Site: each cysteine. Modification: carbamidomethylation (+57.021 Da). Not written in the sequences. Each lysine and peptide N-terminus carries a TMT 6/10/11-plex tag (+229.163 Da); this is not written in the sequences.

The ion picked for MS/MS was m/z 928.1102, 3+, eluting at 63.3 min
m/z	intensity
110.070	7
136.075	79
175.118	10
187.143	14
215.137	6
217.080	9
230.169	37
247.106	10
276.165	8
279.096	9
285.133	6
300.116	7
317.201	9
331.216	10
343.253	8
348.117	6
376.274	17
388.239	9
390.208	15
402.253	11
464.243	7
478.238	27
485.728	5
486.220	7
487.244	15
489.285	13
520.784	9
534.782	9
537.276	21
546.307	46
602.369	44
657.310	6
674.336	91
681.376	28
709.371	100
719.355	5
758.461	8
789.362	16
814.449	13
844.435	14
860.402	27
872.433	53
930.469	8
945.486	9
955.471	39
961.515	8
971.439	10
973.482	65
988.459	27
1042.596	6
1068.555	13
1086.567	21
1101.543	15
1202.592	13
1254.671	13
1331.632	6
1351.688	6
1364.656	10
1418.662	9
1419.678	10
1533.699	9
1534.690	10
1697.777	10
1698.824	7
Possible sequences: {"TASGYYTIYDSETLQADHFNTR": 0.99}
Formula: C120[13C]4H181N30[15N]O42
Calculated mass: 2781.3085 Da
Matched intensity: 77%
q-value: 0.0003
Peak identities:
ion	m/z
imm H	110.070
imm Y	136.075
y1	175.118
int(TI-CO)	187.143
int(TI)	215.137
int(SE)	217.080
intact tag	230.169
y2	276.165
int(YD)	279.096
int(HF)	285.133
b1	331.216
y3	390.208
b2	402.253
y8-H2O 2+	485.728
y8-NH3 2+	486.220
b3	489.285
y4	537.276
b4	546.307
y5-NH3	657.310
y5	674.336
a5	681.376
b5	709.371
y6	789.362
a6	844.435
y7	860.402
b6	872.433
a7	945.486
b7-H2O	955.471
y8-NH3	971.439
b7	973.482
y8	988.459
b8-H2O	1068.555
b8	1086.567
y9	1101.543
y10	1202.592
y11	1331.632
b10	1364.656
y12	1418.662
y13	1533.699
y13 iso1	1534.690

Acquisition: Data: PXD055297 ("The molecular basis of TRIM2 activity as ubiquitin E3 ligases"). Organisms in this study: Homo sapiens and Mus musculus. Sample conditions: method: TMT isobaric labelling, high pH reversed-phase fractionation, nanoLC-MS/MS DDA; fraction: fraction 10. Protease used: trypsin. Fragmentation used: HCD.